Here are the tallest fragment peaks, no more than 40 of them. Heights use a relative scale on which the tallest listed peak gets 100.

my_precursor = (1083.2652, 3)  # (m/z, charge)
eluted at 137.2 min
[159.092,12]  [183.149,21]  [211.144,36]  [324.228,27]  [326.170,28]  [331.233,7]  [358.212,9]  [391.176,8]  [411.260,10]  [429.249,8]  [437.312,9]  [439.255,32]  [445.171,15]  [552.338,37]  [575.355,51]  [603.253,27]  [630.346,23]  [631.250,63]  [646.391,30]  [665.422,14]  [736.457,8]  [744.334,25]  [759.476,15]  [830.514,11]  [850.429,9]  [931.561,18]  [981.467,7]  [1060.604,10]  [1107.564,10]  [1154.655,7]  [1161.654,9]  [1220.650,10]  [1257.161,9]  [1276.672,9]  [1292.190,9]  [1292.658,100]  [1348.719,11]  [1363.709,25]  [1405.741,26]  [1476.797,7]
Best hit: LDPLIIAFDRPFLM[Oxidation]IISDTETAIAPFLAK - high, 98%
Modifications: oxidation on M14
Monoisotopic mass: 3246.7614 Da
Mass error: +3.8 ppm
Matched intensity: 57%
Bond coverage: 17 of 28
Protein match: Serine protease inhibitor A3N (Serpina3n, P09006)
Position in protein: 385-413
Residues whose order the peaks leave open: L1-P3, F8-R10, P11-I15, P25-F26, L27-K29
Fragment assignments: 575.36: y_5, 552.34: b_5, 211.14: int PL, 439.26: b_4, 646.39: y_6, 326.17: b_3, 324.23: int PLI, 1363.71: y_13, 183.15: int PL-CO, 931.56: y_9, 759.48: y_7, 665.42: b_6, 1348.72: y_24++, 830.51: y_8, 411.26: a_4, 1060.60: y_10, 437.31: int PLII, 1292.19: y_23++, 1161.65: y_11, 358.21: int PFL, 1276.67: y_12, 429.25: int IAPF, 736.46: b_7, 1154.66: b_10, 1476.80: y_14, 331.23: y_3

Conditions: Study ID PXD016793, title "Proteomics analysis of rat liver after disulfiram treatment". The sample derives from Rattus norvegicus. Conditions of this sample: strain: Sprague-Dawley; material: liver; treatment: disulfiram; dose: 100 mg/kg body weight; medium: standard diet; time: 12 weeks. Digestion: trypsin. Fragmentation by HCD; spectra measured on Q Exactive.